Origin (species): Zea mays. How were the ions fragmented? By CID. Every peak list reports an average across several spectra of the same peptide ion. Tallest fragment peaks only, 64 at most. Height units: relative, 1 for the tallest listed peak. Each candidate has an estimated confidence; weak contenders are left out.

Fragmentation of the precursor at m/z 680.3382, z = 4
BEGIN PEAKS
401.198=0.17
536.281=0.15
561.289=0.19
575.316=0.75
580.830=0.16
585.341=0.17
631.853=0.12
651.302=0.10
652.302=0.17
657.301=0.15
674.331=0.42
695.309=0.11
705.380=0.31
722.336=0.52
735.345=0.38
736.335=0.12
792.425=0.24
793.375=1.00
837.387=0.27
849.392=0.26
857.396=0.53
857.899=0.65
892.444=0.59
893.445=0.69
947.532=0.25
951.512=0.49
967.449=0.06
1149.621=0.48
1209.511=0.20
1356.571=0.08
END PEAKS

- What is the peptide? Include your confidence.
  LGHVEDAAVLPFLFDEQYNTFHR
P(correct): 99%

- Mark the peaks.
  y5	674.331
y6	837.387
y9	1209.511
y10	1356.571
y11++	735.345
y13++	857.396
b5	536.281
b6	651.302
b7	722.336
b8	793.375
b9	892.444
y5-NH3	657.301
y13++ iso1	857.899